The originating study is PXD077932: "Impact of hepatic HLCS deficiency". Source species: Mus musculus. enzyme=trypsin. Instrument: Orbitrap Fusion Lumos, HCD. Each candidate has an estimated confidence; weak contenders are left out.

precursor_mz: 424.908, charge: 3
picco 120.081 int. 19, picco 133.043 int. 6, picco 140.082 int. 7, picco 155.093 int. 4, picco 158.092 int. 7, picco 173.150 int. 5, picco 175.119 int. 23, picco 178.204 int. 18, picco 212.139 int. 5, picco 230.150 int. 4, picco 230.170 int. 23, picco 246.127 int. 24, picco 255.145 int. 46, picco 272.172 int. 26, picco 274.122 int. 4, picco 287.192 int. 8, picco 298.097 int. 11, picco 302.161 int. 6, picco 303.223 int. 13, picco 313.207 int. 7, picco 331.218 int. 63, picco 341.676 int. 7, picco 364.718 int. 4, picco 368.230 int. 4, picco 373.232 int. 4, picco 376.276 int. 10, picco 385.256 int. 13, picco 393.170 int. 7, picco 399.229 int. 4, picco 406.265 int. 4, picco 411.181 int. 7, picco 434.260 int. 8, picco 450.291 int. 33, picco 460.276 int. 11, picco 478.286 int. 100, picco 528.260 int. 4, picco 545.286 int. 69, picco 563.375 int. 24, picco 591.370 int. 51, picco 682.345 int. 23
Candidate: [TMT6plex]-TFLHC[Carbamidomethyl]LPR
ID confidence: confident
Lower-ranked matches: none
Modified residues: a TMT 6/10/11-plex tag on the N-terminus and carbamidomethylation on C5; Molecular formula: C55[13C]4H94N15[15N]O13S; Bonds covered: 7 of 7; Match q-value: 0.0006; Protein: Ornithine transcarbamylase, mitochondrial (Otc, P11725); Residues: 299-306; Cleavage: one end was not made by the enzyme; Residues the ladder does not order: none
Fragment ions:
* 478.286 = b2
* 545.286 = y4
* 331.218 = b1
* 591.370 = b3
* 255.145 = y2-NH3
* 450.291 = a2
* 272.172 = y2
* 246.127 = int(C[Carbamidomethyl]L-CO)
* 563.375 = a3
* 175.119 = y1
* 682.345 = y5
* 230.170 = whole tag
* 120.081 = immonium F
* 385.256 = y3
* 303.223 = a1
* 298.097 = int(HC[Carbamidomethyl])
* 460.276 = b2-H2O
* 411.181 = int(LHC[Carbamidomethyl])
* 158.092 = y1-NH3
* 341.676 = y5 2+
* 133.043 = immonium C(cam)
* 364.718 = b4 2+
* 274.122 = int(C[Carbamidomethyl]L)
* 528.260 = y4-NH3
* 368.230 = y3-NH3